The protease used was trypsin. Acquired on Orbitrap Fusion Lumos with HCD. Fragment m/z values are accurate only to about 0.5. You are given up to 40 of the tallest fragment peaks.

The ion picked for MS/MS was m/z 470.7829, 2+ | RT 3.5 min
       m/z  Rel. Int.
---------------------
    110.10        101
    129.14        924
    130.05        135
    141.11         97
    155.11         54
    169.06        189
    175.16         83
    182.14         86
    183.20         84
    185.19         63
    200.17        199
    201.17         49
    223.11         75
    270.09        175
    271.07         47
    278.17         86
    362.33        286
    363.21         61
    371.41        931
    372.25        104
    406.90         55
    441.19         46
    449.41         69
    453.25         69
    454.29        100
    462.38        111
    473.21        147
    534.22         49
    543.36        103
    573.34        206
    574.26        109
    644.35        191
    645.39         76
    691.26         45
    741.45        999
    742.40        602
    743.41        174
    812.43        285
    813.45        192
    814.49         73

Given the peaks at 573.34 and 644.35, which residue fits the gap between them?
The match is alanine (A): gap 71.01, residue mass 71.04.

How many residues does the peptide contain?
9 residues long.

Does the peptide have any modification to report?
Negative.

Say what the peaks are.
175.16: y1 | 573.34: y5 | 644.35: y6 | 741.45: y7 | 371.41: y7^2 | 812.43: y8 | 406.90: y8^2 | 200.17: b2 | 454.29: y4-H2O | 278.17: y5-H2O^2 | 362.33: y7-H2O^2 | 182.14: b2-H2O | 441.19: a5 | 645.39: y6 isotope | 742.40: y7 isotope | 813.45: y8 isotope

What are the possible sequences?
KAPATPVTR, very high

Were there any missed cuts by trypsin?
1 found, after K1.

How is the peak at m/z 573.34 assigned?
The peak at m/z 573.34 comes from y5, that is, the last 5 residues (TPVTR), charge 1+.

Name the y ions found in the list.
y1, y5, y6, y7 and y8.

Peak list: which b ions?
b2.